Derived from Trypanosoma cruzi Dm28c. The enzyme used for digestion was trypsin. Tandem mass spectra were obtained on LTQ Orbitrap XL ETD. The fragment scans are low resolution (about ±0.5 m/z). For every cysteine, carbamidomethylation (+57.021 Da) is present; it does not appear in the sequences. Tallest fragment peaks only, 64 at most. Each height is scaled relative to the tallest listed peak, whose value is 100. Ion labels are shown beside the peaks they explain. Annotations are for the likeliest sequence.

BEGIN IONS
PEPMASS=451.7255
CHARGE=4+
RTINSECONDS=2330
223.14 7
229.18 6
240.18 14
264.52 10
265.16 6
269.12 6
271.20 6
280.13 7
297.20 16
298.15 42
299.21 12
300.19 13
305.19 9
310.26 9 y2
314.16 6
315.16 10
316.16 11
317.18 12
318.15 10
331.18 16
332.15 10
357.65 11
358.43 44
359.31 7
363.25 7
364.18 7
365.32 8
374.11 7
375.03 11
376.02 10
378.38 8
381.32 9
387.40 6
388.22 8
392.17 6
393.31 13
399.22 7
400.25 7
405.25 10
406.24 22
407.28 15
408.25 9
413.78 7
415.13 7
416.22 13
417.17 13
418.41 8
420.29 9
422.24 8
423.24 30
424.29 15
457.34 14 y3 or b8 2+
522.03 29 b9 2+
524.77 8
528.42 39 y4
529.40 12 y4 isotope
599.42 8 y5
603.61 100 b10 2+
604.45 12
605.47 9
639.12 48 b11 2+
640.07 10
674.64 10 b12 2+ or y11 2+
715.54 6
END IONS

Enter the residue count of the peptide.
A total of 15 residues.

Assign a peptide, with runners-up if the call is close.
DPKDVTKEEYAAFYK 98%

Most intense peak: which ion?
For m/z 603.61, the assignment is b10 2+: the first 10 residues (DPKDVTKEEY), charge 2+.

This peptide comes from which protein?
Heat shock-like 85 kDa protein (P06660), residues 275 to 289 (other genes whose proteins hold it: 14).

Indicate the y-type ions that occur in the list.
y2, y4 and y5.